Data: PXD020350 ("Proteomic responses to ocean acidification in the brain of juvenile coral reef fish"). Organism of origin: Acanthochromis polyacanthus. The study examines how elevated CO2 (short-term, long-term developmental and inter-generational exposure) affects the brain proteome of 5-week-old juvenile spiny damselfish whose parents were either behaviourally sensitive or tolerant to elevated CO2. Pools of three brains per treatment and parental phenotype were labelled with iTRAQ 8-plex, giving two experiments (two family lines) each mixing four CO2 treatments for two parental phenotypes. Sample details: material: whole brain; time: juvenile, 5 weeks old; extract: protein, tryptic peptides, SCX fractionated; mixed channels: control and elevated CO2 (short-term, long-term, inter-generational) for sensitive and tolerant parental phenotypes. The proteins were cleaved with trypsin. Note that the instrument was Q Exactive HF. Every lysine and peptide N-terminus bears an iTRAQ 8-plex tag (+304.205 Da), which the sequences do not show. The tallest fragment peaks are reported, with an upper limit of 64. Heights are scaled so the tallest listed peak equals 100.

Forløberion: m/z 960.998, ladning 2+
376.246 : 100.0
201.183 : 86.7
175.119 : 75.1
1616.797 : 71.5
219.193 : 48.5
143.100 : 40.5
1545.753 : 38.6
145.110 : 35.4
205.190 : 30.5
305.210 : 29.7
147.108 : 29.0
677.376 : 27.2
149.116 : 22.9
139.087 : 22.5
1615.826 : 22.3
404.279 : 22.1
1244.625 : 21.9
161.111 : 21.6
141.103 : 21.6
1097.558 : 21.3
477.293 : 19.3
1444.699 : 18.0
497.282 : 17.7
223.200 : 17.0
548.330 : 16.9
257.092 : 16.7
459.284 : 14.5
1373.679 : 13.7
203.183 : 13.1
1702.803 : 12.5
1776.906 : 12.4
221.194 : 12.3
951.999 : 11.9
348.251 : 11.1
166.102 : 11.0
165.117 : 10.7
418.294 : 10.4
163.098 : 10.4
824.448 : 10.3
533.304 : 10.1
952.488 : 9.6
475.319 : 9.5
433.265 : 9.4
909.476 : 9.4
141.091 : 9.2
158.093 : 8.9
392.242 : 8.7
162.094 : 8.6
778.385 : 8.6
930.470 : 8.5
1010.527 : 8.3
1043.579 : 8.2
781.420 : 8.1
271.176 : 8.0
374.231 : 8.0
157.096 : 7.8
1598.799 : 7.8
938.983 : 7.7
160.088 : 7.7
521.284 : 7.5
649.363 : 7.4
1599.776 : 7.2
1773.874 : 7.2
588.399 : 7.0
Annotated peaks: 175.119 y1 +R | 533.304 y5 | 781.420 y7 +TF | 909.476 y8 +Q | 1010.527 y9 +T | 1097.558 y10 +S | 1244.625 y11 +F | 1373.679 y12 +E | 1444.699 y13 +A | 1545.753 y14 +T | 376.246 b1 +A | 477.293 b2 +T | 548.330 b3 +A | 677.376 b4 +E | 824.448 b5 +F | 158.093 y1-NH3 | 271.176 y2-NH3 | 459.284 b2-H2O | 348.251 a1 | 951.999 prec-H2O^2 | 952.488 prec-NH3^2 | 305.210 whole tag
Suggested sequence: ATAEFSTQTFSSALR
Match confidence: very high
Modifications: only the fixed ones; Monoisotopic mass: 1919.9896 Da; Matched intensity: 39%; Bond coverage: 10 of 14; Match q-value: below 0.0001; Protein match: Bassoon presynaptic cytomatrix protein (BSN, A0A3Q1ESJ5)